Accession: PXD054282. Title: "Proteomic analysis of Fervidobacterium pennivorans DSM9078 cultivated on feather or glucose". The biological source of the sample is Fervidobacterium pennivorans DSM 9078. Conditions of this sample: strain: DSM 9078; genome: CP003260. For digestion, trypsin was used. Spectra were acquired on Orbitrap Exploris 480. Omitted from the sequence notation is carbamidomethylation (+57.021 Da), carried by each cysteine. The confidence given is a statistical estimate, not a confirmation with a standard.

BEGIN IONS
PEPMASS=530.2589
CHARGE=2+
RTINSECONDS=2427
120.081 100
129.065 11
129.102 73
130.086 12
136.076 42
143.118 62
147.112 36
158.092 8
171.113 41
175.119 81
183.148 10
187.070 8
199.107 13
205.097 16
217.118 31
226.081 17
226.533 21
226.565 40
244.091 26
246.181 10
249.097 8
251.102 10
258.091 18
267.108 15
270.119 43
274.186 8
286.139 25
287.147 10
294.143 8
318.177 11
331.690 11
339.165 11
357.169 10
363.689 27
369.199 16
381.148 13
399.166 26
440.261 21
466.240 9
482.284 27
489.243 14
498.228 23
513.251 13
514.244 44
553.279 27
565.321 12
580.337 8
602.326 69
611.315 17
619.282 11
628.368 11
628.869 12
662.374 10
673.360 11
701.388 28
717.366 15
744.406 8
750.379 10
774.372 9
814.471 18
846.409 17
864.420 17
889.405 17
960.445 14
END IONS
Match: VADYLVEHN, high
Precursor error: -0.0 ppm; Explained intensity: 23%; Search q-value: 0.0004; Protein match: Amidohydrolase, imidazolonepropionase (Ferpe_0662, H9UB97); Protein positions: 255-263; Protein's organism: Fervidobacterium pennivorans; Observed mass: 1058.503 Da; Specificity: one end was not made by the enzyme; Order not shown by the fragments: H8-N9
Annotation: 136.076 immonium Y | 143.118 a2 | 171.113 b2 | 270.119 y2 | 286.139 b3 | 381.148 y3-H2O | 399.166 y3 | 498.228 y4 | 611.315 y5 | 774.372 y6 | 889.405 y7 | 960.445 y8